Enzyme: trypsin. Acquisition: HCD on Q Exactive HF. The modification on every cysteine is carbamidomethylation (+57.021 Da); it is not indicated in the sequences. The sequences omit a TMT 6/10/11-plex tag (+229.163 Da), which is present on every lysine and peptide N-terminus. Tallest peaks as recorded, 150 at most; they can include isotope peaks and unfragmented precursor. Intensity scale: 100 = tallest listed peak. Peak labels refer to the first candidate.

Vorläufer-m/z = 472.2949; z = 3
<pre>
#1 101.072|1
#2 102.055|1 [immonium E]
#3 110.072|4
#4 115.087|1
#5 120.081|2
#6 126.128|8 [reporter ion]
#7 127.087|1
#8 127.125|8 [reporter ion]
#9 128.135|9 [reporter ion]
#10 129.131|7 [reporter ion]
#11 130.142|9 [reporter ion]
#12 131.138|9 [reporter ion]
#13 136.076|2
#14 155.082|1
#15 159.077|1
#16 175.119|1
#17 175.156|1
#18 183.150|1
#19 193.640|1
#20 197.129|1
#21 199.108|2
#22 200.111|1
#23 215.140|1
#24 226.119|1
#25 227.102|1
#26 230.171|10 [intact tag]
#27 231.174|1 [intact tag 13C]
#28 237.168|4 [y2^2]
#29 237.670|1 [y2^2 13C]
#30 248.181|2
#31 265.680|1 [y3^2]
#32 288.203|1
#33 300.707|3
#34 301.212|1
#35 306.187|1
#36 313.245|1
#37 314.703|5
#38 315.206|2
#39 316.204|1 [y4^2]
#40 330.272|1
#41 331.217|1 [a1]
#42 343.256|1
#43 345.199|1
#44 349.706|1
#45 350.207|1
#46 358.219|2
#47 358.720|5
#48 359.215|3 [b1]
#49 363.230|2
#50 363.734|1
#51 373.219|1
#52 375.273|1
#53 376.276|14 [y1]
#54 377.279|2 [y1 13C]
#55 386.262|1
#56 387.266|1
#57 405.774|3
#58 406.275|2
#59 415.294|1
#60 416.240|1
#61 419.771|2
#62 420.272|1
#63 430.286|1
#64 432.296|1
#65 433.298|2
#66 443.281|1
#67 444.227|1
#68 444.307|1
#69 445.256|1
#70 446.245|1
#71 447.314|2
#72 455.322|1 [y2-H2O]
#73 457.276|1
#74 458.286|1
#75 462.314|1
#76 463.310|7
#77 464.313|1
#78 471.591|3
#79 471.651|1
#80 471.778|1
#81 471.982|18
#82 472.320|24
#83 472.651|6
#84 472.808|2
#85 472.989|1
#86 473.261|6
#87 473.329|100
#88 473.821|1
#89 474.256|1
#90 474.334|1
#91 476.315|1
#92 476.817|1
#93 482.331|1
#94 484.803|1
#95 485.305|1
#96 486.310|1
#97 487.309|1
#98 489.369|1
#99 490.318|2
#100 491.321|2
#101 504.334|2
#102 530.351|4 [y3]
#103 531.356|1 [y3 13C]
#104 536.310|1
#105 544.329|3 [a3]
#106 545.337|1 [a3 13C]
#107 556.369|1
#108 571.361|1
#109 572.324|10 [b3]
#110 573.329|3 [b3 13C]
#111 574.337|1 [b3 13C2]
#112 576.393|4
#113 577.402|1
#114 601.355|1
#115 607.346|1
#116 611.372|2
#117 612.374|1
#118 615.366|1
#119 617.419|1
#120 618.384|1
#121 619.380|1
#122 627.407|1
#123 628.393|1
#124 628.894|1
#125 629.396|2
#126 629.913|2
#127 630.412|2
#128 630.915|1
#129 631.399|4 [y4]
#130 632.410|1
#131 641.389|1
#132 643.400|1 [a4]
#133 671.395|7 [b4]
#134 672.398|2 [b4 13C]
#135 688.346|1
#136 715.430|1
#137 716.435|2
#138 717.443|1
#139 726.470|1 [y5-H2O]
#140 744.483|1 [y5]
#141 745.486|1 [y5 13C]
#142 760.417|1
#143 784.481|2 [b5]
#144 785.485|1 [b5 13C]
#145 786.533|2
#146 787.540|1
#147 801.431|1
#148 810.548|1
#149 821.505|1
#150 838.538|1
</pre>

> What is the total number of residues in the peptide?
Its length is 9 residues.

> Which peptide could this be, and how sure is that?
{"ENVVLTGPK": "99%"}

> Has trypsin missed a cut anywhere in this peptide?
It has none.

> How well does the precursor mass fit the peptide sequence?
Theory gives m/z 472.2938; the error is then +2.2 ppm.